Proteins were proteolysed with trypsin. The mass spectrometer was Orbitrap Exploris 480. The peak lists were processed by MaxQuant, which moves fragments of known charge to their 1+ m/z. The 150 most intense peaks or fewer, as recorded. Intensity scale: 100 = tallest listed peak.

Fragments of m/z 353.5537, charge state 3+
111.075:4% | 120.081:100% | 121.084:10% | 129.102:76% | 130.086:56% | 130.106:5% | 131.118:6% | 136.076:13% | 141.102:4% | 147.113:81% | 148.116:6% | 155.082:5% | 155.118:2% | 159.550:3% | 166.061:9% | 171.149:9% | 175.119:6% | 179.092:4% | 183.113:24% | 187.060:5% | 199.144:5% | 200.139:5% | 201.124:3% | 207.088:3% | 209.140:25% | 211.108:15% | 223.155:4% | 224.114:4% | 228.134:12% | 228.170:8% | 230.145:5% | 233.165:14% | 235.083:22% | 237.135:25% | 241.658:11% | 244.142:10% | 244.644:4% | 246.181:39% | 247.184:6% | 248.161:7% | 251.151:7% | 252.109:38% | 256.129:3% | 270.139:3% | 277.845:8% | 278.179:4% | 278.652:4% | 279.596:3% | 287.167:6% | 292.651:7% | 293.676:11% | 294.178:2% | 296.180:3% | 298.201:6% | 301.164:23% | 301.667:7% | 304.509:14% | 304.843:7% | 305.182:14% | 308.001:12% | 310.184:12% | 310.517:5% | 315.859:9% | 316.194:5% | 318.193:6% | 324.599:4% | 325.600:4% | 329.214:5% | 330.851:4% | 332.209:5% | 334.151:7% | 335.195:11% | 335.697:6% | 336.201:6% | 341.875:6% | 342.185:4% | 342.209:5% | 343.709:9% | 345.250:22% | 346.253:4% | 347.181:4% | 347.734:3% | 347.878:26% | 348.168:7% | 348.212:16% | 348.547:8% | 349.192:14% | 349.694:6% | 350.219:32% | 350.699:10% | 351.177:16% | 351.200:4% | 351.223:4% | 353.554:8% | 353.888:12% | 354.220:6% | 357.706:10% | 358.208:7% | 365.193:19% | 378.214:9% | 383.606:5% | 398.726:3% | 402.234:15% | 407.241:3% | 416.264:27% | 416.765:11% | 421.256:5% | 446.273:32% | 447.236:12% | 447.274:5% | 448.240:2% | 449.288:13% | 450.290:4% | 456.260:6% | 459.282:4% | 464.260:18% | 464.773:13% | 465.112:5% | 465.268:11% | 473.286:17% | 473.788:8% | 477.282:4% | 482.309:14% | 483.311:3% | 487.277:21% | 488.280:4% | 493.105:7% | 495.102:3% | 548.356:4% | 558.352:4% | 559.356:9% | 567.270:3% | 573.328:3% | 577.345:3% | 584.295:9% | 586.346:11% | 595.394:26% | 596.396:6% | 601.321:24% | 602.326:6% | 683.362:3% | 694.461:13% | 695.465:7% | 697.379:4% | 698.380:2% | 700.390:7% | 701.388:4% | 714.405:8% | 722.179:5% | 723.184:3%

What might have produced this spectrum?
LNHVLHVVK (99%)

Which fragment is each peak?
| m/z | ion |
|---|---|
| 129.102 | y1-H2O+ |
| 130.086 | y1-NH3+ |
| 130.106 | y1-H2O+ iso1 |
| 147.113 | y1+ |
| 148.116 | y1+ iso1 |
| 200.139 | a2+ |
| 211.108 | b2-NH3+ |
| 228.134 | b2+ |
| 228.170 | y2-H2O+ |
| 241.658 | y4++ |
| 246.181 | y2+ |
| 247.184 | y2+ iso1 |
| 277.845 | y7+++ |
| 278.179 | y7+++ iso1 |
| 298.201 | y5++ |
| 315.859 | y8+++ |
| 316.194 | y8+++ iso1 |
| 336.201 | internal-HVV |
| 345.250 | y3+ |
| 346.253 | y3+ iso1 |
| 347.181 | b3-H2O+ |
| 347.734 | y6++ |
| 347.878 | parent-NH3+++ |
| 348.168 | b3-NH3+ |
| 348.212 | parent-NH3+++ iso1 |
| 348.547 | parent-NH3+++ iso2 |
| 349.192 | b6-NH3++ |
| 349.694 | b6-NH3++ iso1 |
| 350.219 | internal-HVL |
| 351.177 | internal-NHV |
| 353.554 | parent+++ |
| 357.706 | b6++ |
| 358.208 | b6++ iso1 |
| 365.193 | b3+ |
| 398.726 | b7-NH3++ |
| 407.241 | b7++ |
| 416.264 | y7++ |
| 416.765 | y7++ iso1 |
| 447.236 | b4-NH3+ |
| 448.240 | b4-NH3+ iso1 |
| 449.288 | internal-VLHV |
| 450.290 | internal-VLHV iso1 |
| 464.260 | b4+ |
| 464.773 | y8-NH3++ |
| 465.268 | b4+ iso1 |
| 473.286 | y8++ |
| 473.788 | y8++ iso1 |
| 482.309 | y4+ |
| 483.311 | y4+ iso1 |
| 487.277 | internal-HVLH |
| 488.280 | internal-HVLH iso1 |
| 577.345 | b5+ |
| 595.394 | y5+ |
| 596.396 | y5+ iso1 |
| 694.461 | y6+ |
| 695.465 | y6+ iso1 |
| 697.379 | b6-NH3+ |
| 698.380 | b6-NH3+ iso1 |
| 714.405 | b6+ |